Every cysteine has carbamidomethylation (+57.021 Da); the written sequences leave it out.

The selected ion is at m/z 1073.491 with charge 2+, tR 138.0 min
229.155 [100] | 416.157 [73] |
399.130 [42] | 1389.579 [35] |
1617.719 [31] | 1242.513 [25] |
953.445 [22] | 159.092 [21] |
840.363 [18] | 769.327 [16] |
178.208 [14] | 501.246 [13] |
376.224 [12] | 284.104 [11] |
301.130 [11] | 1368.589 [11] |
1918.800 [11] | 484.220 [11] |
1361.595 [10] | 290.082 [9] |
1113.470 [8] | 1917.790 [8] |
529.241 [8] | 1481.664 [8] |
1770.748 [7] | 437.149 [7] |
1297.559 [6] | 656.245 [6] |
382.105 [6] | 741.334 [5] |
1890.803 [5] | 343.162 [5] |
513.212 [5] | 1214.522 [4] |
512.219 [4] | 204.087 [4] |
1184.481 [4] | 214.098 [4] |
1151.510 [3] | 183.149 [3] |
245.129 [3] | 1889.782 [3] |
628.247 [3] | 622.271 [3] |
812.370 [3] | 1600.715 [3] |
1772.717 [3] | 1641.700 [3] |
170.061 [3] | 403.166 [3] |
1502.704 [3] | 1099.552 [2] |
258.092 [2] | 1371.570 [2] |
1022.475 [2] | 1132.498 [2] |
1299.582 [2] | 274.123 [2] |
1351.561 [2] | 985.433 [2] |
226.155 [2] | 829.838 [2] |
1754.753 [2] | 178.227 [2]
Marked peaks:
m/z 229.16: y2
m/z 376.22: y3
m/z 1099.55: y9
m/z 1617.72: y14
m/z 301.13: b2
m/z 416.16: b3
m/z 529.24: b4
m/z 1184.48: b10
m/z 1297.56: b11
m/z 1368.59: b12
m/z 1481.66: b13
m/z 741.33: b13++
m/z 1641.70: b14
m/z 1770.75: b15
m/z 1917.79: b16
m/z 1502.70: y13-H2O
m/z 284.10: b2-NH3
m/z 399.13: b3-NH3
m/z 512.22: b4-NH3
m/z 1351.56: b12-NH3
m/z 812.37: b14-H2O++
m/z 501.25: a4
m/z 245.13: int FP
m/z 258.09: int PC
m/z 290.08: int CE
m/z 343.16: int NDI
m/z 403.17: int LCE
m/z 437.15: int CEF
m/z 656.25: int PCSSSH
m/z 159.09: imm(W)
m/z 1918.80: b16 iso1
Proposed sequence: WNDIPCSSSHLALCEFPI
Assignment confidence: confident
Calculated monoisotopic mass: 2144.9659 Da | Neutral mass: 2144.967 Da | Residues the ladder does not order: W1-N2, P5-S9, P17-I18

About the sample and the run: This one is from Macaca mulatta. Sample conditions: material: depleted plasma; health: cortical injury of primary motor cortex; time: 14 days after injury (before second infusion). Cleaved with trypsin. The spectra come from Orbitrap Fusion Lumos, and fragmentation was by HCD.